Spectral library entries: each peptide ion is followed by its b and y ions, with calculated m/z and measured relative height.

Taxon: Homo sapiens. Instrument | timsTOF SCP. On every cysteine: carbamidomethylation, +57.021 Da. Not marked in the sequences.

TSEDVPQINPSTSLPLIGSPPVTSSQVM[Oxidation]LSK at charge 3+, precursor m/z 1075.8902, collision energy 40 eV
494.264 818 y4
532.225 527 b5
629.278 362 b6
645.342 999 y12++
688.858 559 y13++
870.420 661 b8
878.979 858 y17++
984.463 897 b9
1081.516 472 b10
1289.677 527 y12

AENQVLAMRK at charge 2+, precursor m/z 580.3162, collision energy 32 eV
303.214 108 y2
315.130 144 b3
434.254 338 y3
443.188 496 b4
505.292 565 y4
542.257 332 b5
618.376 999 y5
655.341 81 b6
717.444 623 y6
726.378 40 b7
845.503 75 y7
857.419 127 b8
959.545 200 y8
1013.520 142 b9

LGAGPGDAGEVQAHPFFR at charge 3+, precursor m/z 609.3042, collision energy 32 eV
242.150 451 b3
299.171 973 b4
453.246 548 b6
501.269 696 y8++
566.309 999 y4
594.301 619 y10++
629.820 677 y11++
639.310 483 b8
679.328 335 b15++
687.333 883 y12++
703.367 354 y5
715.844 760 y13++
764.371 625 y14++
774.405 651 y6
792.881 393 y15++
902.463 619 y7
1001.532 129 y8
1130.574 168 y9

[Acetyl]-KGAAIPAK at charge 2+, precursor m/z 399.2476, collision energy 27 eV
218.150 146 y2
228.134 96 b2
299.171 212 b3
315.203 999 y3
370.208 214 b4
428.287 302 y4
483.293 349 b5
499.324 171 y5
570.361 101 y6
580.345 186 b6
627.382 290 y7
651.382 157 b7

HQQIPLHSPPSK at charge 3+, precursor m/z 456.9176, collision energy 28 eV
234.145 526 y2
331.198 59 y3
383.216 651 y7++
394.183 664 b3
427.735 723 b7++
428.250 710 y4
471.251 730 b8++
488.285 539 y9++
507.267 999 b4
515.282 657 y5
519.778 519 b9++
604.320 993 b5
652.341 644 y6
717.404 631 b6
765.425 723 y7

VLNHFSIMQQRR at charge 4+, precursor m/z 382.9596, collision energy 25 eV
459.751 820 y7++
464.262 468 b4
533.285 999 y8++
601.814 448 y9++
658.836 341 y10++
718.378 206 y5

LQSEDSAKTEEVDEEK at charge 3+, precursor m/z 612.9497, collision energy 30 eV
329.182 387 b3
405.198 830 y3
489.717 878 y8++
520.225 862 y4
545.257 830 b10++
553.764 798 y9++
589.283 290 y10++
619.293 346 y5
632.799 862 y11++
660.284 185 b6
748.336 274 y6
754.834 798 y13++
798.350 999 y14++
862.379 910 y15++
877.379 169 y7
978.426 564 y8
1106.521 354 y9

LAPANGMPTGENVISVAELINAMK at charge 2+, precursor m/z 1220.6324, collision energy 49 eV
463.233 723 y4
467.261 670 b5
524.283 697 b6
576.317 329 y5
655.323 999 b7
752.376 683 b8
889.481 237 y8
1039.488 697 b11

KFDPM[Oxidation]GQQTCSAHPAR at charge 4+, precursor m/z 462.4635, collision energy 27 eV
276.156 186 y5++
276.171 674 b2
319.672 639 y6++
343.209 430 y3
391.198 505 b3
399.687 691 y7++
480.268 633 y4
488.250 813 b4
514.241 372 y9++
551.305 465 y5
606.781 999 y11++
635.286 459 b5
638.337 540 y6
692.307 441 b6
798.368 64 y7
820.366 563 b7
859.872 52 y15++
899.415 540 y8
948.424 267 b8

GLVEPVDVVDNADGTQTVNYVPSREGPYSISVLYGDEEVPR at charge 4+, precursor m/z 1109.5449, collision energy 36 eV
272.172 999 y2
371.240 776 y3
372.680 821 y6++
399.224 325 b4
539.264 732 y9++
588.798 617 y10++
595.345 649 b6
629.325 318 y5
688.856 872 y12++
710.372 337 b7
732.372 573 y13++
744.352 325 y6
801.374 592 y7
809.440 528 b8
908.509 388 b9
964.437 547 y8
1077.521 369 y9
1125.556 643 y20++
1263.622 611 y11
1313.643 649 y23++

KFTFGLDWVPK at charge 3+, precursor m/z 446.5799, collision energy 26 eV
377.218 939 b3
498.253 904 b8++
524.287 999 b4
529.313 999 y4
581.308 880 b5
644.340 725 y5

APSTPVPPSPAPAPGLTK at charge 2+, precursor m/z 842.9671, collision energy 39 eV
248.160 586 y2
357.177 999 b4
454.230 425 b5
515.319 651 y5
553.298 960 b6
650.351 490 b7
851.499 387 y9
1002.525 477 b11
1035.583 58 y11
1132.636 264 y12
1170.615 58 b13
1328.757 342 y14
1538.821 58 b17